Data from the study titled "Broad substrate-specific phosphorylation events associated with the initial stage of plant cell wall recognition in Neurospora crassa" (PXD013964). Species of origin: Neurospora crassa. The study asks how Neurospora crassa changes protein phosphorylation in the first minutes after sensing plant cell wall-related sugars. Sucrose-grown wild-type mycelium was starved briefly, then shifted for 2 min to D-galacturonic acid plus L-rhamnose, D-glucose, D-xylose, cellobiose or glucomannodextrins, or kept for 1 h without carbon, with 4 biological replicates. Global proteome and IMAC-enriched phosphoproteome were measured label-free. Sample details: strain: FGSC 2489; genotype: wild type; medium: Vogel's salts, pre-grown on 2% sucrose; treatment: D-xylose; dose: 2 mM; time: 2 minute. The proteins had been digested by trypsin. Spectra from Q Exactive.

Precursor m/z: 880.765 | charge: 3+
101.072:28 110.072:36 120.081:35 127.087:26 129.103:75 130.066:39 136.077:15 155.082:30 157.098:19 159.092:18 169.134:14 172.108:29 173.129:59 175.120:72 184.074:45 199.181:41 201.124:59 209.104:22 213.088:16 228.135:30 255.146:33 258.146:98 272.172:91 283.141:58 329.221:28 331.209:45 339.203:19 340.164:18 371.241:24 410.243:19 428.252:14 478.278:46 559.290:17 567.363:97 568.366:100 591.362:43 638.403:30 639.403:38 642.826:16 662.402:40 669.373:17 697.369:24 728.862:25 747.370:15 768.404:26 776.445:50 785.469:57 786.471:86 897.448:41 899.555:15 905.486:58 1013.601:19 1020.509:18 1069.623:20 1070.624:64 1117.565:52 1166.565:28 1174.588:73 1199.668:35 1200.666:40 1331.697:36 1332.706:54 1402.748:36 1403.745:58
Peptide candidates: {"LIDFAHAEWTPGQGPDENALFGVR": "99%"}
Mods: none; Formula: C120H174N32O36; Calculated mass: 2639.2769 Da; Intensity explained: 37%; Bonds covered: 14 of 23; Protein: Kinase (NCU06315, V5IMA3); Protein positions: 384-407; Species: Neurospora crassa; Neutral mass: 2639.273 Da
Annotated peaks:
101.072 28 Q immonium
110.072 36 H immonium
120.081 35 F immonium
127.087 26 ?
129.103 75 ?
130.066 39 ?
136.077 15 ?
155.082 30 ?
157.098 19 ?
159.092 18 W immonium
169.134 14 ?
172.108 29 ?
173.129 59 ?
175.120 72 y1
184.074 45 ?
199.181 41 a2
201.124 59 ?
209.104 22 ?
213.088 16 ?
228.135 30 ?
255.146 33 ?
258.146 98 ?
272.172 91 ?
283.141 58 internal PGQ
329.221 28 ?
331.209 45 y3
339.203 19 ?
340.164 18 internal PGQG
371.241 24 ?
410.243 19 ?
428.252 14 ?
478.278 46 y4
559.290 17 y10^2
567.363 97 ?
568.366 100 ?
591.362 43 y5
638.403 30 ?
639.403 38 ?
642.826 16 y12-H2O^2
662.402 40 y6
669.373 17 a6
697.369 24 b6
728.862 25 y14^2
747.370 15 ?
768.404 26 b7
776.445 50 y7
785.469 57 ?
786.471 86 ?
897.448 41 b8
899.555 15 ?
905.486 58 y8
1013.601 19 ?
1020.509 18 y9
1069.623 20 ?
1070.624 64 ?
1117.565 52 y10
1166.565 28 b10-H2O
1174.588 73 y11
1199.668 35 ?
1200.666 40 ?
1331.697 36 ?
1332.706 54 ?
1402.748 36 ?
1403.745 58 ?